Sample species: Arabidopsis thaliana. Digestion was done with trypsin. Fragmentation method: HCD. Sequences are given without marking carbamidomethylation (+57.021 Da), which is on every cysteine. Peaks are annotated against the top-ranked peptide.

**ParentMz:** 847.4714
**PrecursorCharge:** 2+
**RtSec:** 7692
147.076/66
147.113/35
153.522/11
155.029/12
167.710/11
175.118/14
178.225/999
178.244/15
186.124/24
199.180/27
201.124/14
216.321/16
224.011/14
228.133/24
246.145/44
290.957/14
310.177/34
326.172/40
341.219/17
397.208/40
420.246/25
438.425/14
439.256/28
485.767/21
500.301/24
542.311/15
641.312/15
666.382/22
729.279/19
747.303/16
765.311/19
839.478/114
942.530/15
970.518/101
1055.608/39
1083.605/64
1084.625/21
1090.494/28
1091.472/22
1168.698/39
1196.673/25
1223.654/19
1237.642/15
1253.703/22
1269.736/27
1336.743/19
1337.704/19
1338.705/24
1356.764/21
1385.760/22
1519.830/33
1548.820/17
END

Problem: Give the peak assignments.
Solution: y1 (147.11), y2 (310.18), y3 (397.21), b4 (500.30), b7 (839.48), b7(2+) (420.25), b8 (970.52), b8(2+) (485.77), b9 (1083.61), b9(2+) (542.31), b10 (1196.67), y13-H2O (1519.83), a8 (942.53), a9 (1055.61), a10 (1168.70)

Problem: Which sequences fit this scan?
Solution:
#1 RVIMPLEMILTSYK - very strong, 99%

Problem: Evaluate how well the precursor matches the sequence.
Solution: m/z (calc) = 847.4726; error = -1.4 ppm.

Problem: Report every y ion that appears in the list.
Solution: y1, y2 and y3.

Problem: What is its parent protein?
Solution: H/ACA ribonucleoprotein complex subunit 4 (CBF5, Q9LD90), residues 275 to 288 (other genes whose proteins hold it: 3).